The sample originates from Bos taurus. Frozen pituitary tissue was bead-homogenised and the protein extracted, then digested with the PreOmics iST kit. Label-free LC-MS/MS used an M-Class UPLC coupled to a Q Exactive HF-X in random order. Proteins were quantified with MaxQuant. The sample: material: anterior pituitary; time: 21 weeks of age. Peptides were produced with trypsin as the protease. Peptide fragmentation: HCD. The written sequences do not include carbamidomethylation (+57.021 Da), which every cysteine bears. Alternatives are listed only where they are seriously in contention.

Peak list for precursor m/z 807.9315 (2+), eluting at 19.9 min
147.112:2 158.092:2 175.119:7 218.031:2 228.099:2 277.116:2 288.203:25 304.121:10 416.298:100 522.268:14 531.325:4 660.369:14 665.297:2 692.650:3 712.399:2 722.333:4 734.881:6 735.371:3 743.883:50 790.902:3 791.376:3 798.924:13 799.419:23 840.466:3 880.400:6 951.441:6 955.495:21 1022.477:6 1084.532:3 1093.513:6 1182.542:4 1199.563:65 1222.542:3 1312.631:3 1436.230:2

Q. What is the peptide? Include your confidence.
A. {"RSGQLGLQDEDLRK": "confident"}

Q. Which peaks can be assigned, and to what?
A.
ion	m/z
y(1)	147.112
y(3)	416.298
y(4)	531.325
y(5)	660.369
b(7)	712.399
b(13)++	734.881
prec-H2O++	798.924
prec-NH3++	799.419
b(8)	840.466
b(9)	955.495
b(10)	1084.532
b(11)-NH3	1182.542
b(11)	1199.563
b(12)	1312.631

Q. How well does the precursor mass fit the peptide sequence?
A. The calculated m/z equals 807.9315; accordingly, the error equals -0.1 ppm.